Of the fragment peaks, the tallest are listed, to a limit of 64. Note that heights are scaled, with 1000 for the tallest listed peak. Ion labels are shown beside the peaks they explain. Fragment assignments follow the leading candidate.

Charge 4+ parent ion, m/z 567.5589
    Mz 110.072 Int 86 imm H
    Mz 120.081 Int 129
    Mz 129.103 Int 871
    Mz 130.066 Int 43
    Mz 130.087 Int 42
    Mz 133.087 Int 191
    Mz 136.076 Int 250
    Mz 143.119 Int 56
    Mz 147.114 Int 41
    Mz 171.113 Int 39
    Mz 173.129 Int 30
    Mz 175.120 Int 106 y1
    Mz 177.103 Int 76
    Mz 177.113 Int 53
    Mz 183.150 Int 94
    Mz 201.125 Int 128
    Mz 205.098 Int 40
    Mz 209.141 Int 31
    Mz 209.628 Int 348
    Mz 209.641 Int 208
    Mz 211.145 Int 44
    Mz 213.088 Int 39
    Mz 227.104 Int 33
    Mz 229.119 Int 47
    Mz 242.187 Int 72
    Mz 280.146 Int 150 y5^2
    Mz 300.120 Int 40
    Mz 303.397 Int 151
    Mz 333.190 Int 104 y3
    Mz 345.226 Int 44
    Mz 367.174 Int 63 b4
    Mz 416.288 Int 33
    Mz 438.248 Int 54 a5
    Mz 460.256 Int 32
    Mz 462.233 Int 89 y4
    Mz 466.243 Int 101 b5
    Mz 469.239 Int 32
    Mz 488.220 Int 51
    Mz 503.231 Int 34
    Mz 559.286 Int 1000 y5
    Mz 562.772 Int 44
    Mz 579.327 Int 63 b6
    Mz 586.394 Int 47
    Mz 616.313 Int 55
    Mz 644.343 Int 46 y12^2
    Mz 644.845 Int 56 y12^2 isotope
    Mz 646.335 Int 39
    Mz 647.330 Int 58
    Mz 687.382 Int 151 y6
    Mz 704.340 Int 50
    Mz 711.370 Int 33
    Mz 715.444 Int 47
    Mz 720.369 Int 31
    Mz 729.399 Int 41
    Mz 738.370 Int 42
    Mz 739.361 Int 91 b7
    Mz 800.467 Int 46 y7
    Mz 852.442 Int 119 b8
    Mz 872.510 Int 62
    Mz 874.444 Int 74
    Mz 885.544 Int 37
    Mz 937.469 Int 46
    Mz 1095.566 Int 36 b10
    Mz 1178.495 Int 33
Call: AGTHVLC(cam)IKDMAGLLKPESAR
Probability: 99%
Modifications: carbamidomethylation on C7
Formula: C97H167N29O29S2
Calculated monoisotopic mass: 2266.1926 Da
Mass error: +6.1 ppm
Bonds covered: 13 of 20
Precursor neutral mass: 2266.206 Da
Order taken from the database: A1-H4, M11-L14, S19-A20

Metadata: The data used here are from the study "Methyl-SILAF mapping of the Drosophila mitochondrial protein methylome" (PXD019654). Source species: Drosophila melanogaster. Digestion: trypsin. MS2 fragmentation method: HCD.